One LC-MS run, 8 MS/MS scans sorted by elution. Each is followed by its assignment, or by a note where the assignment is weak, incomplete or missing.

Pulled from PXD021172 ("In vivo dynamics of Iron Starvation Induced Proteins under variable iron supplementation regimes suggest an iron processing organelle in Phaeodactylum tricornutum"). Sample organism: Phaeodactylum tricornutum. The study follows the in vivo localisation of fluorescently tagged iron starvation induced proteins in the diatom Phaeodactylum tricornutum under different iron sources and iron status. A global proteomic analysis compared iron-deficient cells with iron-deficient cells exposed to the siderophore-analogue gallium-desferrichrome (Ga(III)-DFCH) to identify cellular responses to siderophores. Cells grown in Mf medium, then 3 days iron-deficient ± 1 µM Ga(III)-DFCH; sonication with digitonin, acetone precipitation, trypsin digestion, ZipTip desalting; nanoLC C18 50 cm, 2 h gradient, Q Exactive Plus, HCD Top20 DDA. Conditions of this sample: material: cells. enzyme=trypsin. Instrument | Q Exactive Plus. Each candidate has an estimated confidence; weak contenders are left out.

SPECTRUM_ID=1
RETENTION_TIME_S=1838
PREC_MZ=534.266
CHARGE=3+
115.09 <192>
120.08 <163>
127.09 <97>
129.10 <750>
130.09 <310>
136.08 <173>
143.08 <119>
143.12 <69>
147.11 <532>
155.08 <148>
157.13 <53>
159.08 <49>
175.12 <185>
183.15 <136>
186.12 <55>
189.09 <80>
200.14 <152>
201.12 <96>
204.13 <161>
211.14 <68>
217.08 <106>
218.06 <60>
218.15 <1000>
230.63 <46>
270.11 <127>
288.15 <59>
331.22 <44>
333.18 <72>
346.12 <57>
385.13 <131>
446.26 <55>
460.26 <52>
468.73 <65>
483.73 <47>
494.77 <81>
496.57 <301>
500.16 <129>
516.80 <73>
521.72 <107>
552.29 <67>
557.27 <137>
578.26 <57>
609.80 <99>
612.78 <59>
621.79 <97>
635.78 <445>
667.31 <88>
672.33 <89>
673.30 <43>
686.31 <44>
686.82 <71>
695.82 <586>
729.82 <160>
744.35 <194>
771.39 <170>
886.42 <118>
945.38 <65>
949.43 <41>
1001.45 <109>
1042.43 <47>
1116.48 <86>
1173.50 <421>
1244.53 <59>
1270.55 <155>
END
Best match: QSTDTKFDLPDLAK with a sodium ion in place of a proton (+21.982 Da) (unlocalised) (confidence 0.40)
Peaks accounted for:
- 218.15: y(2)
- 129.10: y(1)-18
- 147.11: y(1)
- 635.78: b(11)^2
- 130.09: y(1)-17
- 120.08: F immonium
- 1270.55: b(11)
- 200.14: y(2)-18
- 201.12: y(2)-17
- 945.38: b(8)
- 578.26: b(10)^2
- 446.26: y(4)

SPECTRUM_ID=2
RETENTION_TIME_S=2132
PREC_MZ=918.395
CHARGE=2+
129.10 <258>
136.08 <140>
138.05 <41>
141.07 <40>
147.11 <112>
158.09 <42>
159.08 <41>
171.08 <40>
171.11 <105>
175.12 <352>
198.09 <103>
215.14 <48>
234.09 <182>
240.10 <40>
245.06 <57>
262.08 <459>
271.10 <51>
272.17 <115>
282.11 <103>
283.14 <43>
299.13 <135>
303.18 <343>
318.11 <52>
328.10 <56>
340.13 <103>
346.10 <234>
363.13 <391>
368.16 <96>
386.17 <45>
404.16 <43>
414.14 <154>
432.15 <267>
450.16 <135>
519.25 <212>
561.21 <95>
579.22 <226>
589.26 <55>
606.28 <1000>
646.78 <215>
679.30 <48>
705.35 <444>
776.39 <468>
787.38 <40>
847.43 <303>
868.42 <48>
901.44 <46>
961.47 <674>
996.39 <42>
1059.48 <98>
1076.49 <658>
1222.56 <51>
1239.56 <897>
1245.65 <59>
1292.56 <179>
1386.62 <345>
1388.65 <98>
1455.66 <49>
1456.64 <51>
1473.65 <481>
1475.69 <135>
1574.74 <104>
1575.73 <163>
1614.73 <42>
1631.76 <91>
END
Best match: [+57.0215]-M[+15.9949]GTSFYDNAAVSSEQR (confidence 0.75)
Peaks accounted for:
- 606.28: y(5)
- 1239.56: y(11)
- 961.47: y(9)
- 1076.49: y(10)
- 1473.65: y(13)
- 776.39: y(7)
- 262.08: b(2)
- 705.35: y(6)
- 363.13: b(3)
- 175.12: y(1)
- 1386.62: y(12)
- 303.18: y(2)
- 847.43: y(8)
- 432.15: b(4)-18
- 579.22: b(5)-18
- 519.25: y(4)
- 234.09: a(2)
- 136.08: Y immonium
- 299.13: b(3)-64
- 450.16: b(4)
- 171.11: internal AV
- 198.09: b(2)-64
- 1456.64: y(13)-17
- 1455.66: y(13)-18
- 386.17: b(4)-64
- 158.09: y(1)-17
- 159.08: internal GT
- 141.07: internal GT-18

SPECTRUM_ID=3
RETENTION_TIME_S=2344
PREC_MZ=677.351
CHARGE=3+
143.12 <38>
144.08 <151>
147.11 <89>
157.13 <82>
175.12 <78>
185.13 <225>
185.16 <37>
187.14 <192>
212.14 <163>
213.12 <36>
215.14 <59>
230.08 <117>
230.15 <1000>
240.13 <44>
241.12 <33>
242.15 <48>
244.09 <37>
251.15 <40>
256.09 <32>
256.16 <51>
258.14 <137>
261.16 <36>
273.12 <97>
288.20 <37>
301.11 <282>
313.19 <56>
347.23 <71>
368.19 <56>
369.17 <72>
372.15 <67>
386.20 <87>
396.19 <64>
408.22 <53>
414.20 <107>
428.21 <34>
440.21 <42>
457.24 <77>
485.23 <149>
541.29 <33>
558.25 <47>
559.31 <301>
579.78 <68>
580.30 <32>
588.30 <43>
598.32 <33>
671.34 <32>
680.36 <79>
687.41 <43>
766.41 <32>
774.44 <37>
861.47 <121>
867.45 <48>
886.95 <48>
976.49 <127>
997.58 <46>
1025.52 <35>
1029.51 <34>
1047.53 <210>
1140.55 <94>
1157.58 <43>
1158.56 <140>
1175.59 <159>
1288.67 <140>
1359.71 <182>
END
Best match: [+57.0215]-SLGGDAIAIQADSSKPDSIK (confidence 0.70)
Peaks accounted for:
- 230.15: a(2)
- 559.31: y(5)
- 301.11: internal GGDA
- 185.13: internal AI
- 1047.53: y(10)
- 1359.71: y(13)
- 1175.59: y(11)
- 1288.67: y(12)
- 1158.56: y(11)-17
- 258.14: b(2)
- 976.49: y(9)
- 861.47: y(8)
- 230.08: internal GGD
- 147.11: y(1)
- 157.13: internal AI-28
- 680.36: y(13)^2
- 347.23: y(3)
- 579.78: y(11)-17^2
- 313.19: internal AIQ
- 256.16: internal AIA
- 242.15: internal IQ
- 886.95: y(18)^2
- 558.25: b(6)
- 240.13: b(2)-18
- 588.30: y(11)^2
- 1157.58: y(11)-18
- 687.41: y(6)
- 774.44: y(7)
- 244.09: internal GDA
- 428.21: internal IQAD
- 541.29: y(5)-18
- 671.34: b(7)

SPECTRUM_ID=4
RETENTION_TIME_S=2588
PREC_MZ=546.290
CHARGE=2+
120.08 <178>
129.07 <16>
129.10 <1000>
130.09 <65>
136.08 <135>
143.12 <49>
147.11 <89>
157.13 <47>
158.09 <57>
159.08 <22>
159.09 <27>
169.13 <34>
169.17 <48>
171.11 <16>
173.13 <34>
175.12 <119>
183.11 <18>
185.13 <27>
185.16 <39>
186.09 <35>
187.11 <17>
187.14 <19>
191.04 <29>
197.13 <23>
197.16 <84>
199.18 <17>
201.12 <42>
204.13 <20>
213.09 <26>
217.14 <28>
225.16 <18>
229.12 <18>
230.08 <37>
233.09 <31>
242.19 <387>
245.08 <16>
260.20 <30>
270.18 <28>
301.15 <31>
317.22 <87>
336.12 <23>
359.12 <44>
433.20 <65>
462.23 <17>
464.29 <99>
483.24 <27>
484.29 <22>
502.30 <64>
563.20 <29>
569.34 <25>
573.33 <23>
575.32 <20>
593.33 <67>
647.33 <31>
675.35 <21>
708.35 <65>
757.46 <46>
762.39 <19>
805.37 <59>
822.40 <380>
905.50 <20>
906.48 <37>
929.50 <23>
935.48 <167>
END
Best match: [+57.0215]-VINDEFGLK (confidence 0.90)
Modifications: carbamidomethylation on the N-terminus; Explained intensity: 65%
Peaks accounted for:
- 129.10: a(1)
- 242.19: a(2)
- 822.40: y(7)
- 120.08: F immonium
- 935.48: y(8)
- 464.29: y(4)
- 147.11: y(1)
- 317.22: y(3)
- 593.33: y(5)
- 130.09: y(1)-17
- 708.35: y(6)
- 805.37: y(7)-17
- 143.12: internal GL-28
- 359.12: internal NDE
- 230.08: internal ND
- 260.20: y(2)
- 270.18: b(2)
- 575.32: y(5)-18
- 245.08: internal DE
- 171.11: internal GL

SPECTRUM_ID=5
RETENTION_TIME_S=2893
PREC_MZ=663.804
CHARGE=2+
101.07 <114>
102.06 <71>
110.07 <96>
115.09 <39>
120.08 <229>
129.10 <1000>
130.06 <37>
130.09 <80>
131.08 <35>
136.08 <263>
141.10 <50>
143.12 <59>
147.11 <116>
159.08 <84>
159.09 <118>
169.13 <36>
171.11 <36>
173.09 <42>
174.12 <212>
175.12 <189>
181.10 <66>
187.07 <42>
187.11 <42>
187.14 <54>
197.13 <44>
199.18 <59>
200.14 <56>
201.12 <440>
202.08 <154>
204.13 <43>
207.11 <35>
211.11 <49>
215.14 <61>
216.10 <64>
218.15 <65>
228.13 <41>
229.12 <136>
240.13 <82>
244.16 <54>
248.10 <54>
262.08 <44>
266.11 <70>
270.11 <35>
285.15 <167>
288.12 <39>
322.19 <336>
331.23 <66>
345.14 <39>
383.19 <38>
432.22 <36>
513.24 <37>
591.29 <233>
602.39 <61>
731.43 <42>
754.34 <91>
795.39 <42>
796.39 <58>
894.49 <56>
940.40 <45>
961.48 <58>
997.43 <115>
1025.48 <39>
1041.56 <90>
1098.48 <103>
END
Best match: no peptide assigned

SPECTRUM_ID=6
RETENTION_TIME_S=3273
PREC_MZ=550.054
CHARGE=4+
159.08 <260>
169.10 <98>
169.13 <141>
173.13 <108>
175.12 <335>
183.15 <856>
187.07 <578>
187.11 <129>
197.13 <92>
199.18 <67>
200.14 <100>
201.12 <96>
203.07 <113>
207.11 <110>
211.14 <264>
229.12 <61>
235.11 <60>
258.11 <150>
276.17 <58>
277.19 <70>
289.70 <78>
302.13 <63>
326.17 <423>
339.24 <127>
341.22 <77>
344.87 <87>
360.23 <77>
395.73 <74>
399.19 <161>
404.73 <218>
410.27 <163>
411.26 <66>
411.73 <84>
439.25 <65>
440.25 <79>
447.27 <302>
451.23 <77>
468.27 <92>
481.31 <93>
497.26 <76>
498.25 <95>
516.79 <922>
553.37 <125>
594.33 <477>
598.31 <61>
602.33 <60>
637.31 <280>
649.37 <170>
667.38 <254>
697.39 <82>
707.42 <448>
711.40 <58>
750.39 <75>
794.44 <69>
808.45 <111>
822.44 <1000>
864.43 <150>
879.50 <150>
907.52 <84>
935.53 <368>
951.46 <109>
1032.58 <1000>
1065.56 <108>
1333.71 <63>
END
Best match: ADAPIKAPVSDVPIDLFSGKR at M+1 (confidence 0.90)
Modifications: none; Explained intensity: 80%
Peaks accounted for:
- 822.44: y(7)
- 1032.58: y(9)
- 516.79: y(9)^2
- 183.15: internal PI-28
- 187.07: b(2)
- 594.33: y(5)
- 707.42: y(6)
- 326.17: internal PID
- 935.53: y(8)
- 175.12: y(1)
- 447.27: y(4)
- 211.14: internal PI
- 159.08: a(2)
- 667.38: b(7)
- 649.37: b(7)-18
- 410.27: internal APIK
- 399.19: internal PVSD
- 258.11: b(3)
- 169.13: internal PV-28
- 187.11: internal VS
- 339.24: internal PIK
- 203.07: internal SD
- 207.11: internal FS-28
- 1065.56: b(11)
- 200.14: internal KA
- 169.10: internal AP
- 201.12: internal ID-28
- 498.25: internal PVSDV
- 197.13: internal PV
- 468.27: y(8)^2
- 344.87: y(9)^3
- 411.73: y(7)^2
- 360.23: y(3)
- 439.25: internal PIDL
- 302.13: internal VSD
- 1333.71: y(12)
- 229.12: internal ID
- 235.11: internal FS

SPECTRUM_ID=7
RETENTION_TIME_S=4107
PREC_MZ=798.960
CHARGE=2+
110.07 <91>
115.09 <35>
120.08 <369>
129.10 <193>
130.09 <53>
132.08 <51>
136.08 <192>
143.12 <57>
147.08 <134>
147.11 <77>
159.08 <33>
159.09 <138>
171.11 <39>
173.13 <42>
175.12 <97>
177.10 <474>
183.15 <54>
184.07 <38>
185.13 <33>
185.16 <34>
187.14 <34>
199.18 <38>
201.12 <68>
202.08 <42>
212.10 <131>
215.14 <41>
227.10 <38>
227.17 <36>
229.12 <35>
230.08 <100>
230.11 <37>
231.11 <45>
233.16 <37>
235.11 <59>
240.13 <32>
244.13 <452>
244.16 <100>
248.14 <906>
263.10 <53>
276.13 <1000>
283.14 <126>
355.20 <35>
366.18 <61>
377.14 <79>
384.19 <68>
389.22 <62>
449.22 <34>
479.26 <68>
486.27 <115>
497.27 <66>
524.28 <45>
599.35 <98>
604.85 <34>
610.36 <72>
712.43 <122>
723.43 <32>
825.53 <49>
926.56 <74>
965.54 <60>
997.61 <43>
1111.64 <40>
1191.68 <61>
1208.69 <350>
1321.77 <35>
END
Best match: [+57.0215]-FALPNATILLNQPK (confidence 0.70)
Peaks accounted for:
- 276.13: b(2)
- 248.14: a(2)
- 177.10: a(1)
- 120.08: F immonium
- 1208.69: y(11)
- 129.10: y(1)-18
- 212.10: internal PN
- 283.14: internal PNA
- 712.43: y(6)
- 486.27: b(4)
- 244.16: y(2)
- 599.35: y(5)
- 147.11: y(1)
- 926.56: y(8)
- 610.36: internal PNATIL
- 384.19: internal PNAT
- 497.27: internal PNATI
- 389.22: b(3)
- 1191.68: y(11)-17
- 130.09: y(1)-17
- 825.53: y(7)
- 997.61: y(9)
- 215.14: internal TI
- 1111.64: b(10)
- 199.18: internal IL-28
- 227.17: internal IL
- 355.20: y(3)-17
- 1321.77: y(12)
- 604.85: y(11)^2
- 187.14: internal TI-28
- 185.13: internal AL

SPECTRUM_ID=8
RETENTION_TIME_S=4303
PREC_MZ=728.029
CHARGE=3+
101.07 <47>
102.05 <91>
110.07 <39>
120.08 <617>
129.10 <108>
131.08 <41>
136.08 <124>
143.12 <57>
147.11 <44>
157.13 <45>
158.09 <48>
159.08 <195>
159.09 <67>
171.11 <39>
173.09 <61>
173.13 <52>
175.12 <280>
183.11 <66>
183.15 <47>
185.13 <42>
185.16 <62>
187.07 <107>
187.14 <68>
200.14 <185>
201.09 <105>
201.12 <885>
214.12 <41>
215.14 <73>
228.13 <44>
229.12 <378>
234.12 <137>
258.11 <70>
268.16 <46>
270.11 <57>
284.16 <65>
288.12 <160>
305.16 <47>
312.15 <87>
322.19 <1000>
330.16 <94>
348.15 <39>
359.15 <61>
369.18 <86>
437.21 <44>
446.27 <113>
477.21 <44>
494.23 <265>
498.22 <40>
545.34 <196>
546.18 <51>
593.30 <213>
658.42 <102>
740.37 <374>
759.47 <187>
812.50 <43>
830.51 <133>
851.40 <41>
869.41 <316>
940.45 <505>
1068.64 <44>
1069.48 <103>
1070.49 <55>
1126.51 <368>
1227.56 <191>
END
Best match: EAAEM[+31.9898]ILADDNFATIISAVR (confidence 0.40)
Peaks accounted for:
- 120.08: F immonium
- 175.12: y(1)
- 545.34: y(5)
- 759.47: y(7)
- 830.51: y(8)
- 201.09: b(2)
- 658.42: y(6)
- 102.05: a(1)
- 173.09: a(2)
- 546.18: b(5)-18
- 158.09: y(1)-17
- 812.50: y(8)-18